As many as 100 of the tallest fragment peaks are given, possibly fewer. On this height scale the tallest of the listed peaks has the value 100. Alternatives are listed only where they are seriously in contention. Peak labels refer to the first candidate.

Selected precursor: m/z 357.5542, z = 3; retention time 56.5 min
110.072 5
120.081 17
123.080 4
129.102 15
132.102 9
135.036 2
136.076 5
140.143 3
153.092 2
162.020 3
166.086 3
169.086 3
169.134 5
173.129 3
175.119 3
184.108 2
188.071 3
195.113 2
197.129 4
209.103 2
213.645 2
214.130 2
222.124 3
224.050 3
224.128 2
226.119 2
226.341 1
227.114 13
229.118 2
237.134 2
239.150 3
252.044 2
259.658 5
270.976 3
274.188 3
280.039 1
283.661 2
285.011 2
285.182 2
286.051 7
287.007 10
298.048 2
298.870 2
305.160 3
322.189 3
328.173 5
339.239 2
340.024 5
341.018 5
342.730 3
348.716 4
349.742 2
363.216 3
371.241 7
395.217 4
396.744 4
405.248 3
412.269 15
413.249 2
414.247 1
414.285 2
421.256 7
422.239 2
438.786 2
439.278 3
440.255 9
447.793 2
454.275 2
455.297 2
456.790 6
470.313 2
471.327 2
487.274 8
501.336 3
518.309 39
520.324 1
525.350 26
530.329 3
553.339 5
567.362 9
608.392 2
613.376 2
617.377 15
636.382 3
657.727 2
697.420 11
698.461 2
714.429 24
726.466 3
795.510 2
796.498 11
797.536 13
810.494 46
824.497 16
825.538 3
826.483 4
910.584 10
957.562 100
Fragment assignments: 166.086 (y1 +F) | 322.189 (y2 +R) | 421.256 (y3 +V) | 518.309 (y4 +P) | 259.658 (y4++) | 617.377 (y5 +V) | 714.429 (y6 +P) | 957.562 (y8 +SR) | 454.275 (b4) | 305.160 (y2-NH3) | 173.129 (a2) | 120.081 (immonium F)
Proposed sequence: ISRPVPVRF (confidence 99%)
PTMs: none
Chemical formula: C50H83N15O11
Calculated mass: 1069.6396 Da
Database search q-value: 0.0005
Source protein: Probable helicase senataxin (SETX, Q7Z333)
Protein's organism: Homo sapiens
Residues whose order the peaks leave open: S2-R3

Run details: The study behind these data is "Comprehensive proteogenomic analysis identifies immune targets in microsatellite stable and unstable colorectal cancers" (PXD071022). Source organism: Homo sapiens. Recorded for this sample: material: primary tumor tissue (colon); clinical group: colorectal adenocarcinoma; extract: HLA class I peptides (W6/32 immunoprecipitation). The workflow contained no protease digestion step. The instrument in this experiment was Orbitrap Ascend.